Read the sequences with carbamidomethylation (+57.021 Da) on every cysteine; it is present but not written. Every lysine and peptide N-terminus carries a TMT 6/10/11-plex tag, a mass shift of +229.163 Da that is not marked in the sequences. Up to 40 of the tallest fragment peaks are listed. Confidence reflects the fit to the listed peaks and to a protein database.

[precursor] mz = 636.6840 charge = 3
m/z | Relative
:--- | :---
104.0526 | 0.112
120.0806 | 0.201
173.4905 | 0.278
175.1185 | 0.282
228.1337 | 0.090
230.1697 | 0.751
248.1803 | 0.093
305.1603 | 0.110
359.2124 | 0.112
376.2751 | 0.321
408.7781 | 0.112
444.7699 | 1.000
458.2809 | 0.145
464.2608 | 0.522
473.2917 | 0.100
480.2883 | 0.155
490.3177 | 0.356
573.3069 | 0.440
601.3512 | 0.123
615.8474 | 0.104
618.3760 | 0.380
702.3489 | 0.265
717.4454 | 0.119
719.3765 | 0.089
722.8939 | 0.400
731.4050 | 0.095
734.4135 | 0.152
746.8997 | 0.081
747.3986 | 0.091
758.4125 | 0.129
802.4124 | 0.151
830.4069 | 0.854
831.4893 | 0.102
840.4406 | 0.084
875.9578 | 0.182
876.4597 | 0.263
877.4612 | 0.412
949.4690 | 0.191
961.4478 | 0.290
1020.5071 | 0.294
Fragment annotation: 175.12 y1 | 464.26 y4 | 949.47 y9 | 1020.51 y10 | 746.90 y12(2+) | 444.77 b3(2+) | 480.29 b4(2+) | 615.85 b7(2+) | 722.89 b9(2+) | 758.41 b10(2+) | 305.16 y2-NH3 | 120.08 imm(F) | 230.17 whole tag | 747.40 y12(2+) M+1
What it could be:
- WKDAPSSVDAAFR, 99%
Mods: only the fixed ones
Molecular formula: C81[13C]8H136N20[15N]2O24
Error: -0.3 ppm
Organism: Sus scrofa
Measured neutral mass: 1907.030 Da
Order taken from the database: K2-D3, P5-S7, V8-D9, A11-F12
Likely co-fragmented peptide: EVDEQMLNVQNK/3 at m/z 635.68, with 376.28 y1 | 458.28 b2 | 490.32 y2 | 573.31 b3 | 618.38 y3 | 702.35 b4 | 717.45 y4 | 830.41 b5 | 831.49 y5 | 961.45 b6

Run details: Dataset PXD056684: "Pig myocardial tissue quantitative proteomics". The sample analysed here came from Sus scrofa domesticus. Recorded for this sample: strain: Large White; material: myocardial tissue. Proteolysis was carried out with trypsin. How were the spectra acquired? On Orbitrap Fusion, using HCD.